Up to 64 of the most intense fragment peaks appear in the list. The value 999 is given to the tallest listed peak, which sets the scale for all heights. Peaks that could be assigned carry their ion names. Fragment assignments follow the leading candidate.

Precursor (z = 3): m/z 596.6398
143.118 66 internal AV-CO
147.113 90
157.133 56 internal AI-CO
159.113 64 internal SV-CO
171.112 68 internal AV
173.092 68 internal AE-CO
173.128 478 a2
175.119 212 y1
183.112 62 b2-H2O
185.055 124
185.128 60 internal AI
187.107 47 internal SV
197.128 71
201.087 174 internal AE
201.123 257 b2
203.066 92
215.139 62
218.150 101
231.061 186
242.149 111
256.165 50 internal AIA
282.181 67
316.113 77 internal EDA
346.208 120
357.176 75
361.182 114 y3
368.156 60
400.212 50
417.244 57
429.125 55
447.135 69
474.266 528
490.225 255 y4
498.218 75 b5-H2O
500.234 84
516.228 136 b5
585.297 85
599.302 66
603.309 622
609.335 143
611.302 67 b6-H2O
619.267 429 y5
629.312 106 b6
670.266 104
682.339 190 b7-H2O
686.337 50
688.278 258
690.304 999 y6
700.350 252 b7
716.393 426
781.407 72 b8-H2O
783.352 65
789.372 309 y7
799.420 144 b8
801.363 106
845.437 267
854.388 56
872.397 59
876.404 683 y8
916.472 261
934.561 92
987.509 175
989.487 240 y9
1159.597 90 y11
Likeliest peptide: TVEDAIAVLSVAEEADR
Probability correct: 0.99
Modified residues: none
Chemical formula: C75H126N20O30
From protein: Coiled-coil domain-containing protein 124 (Ccdc124, Q9D8X2)
Measured neutral mass: 1786.898 Da

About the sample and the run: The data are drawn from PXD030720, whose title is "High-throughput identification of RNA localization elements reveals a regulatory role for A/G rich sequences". Species sampled: Mus musculus. Sample details: material: RNA pull-down eluate from differentiated neuronal cell lysate; extract: desthiobiotinylated RNA affinity purification. The protease here was trypsin. Measured on Q Exactive HF. Where isotope peaks gave a fragment's charge, it was converted to its singly charged m/z.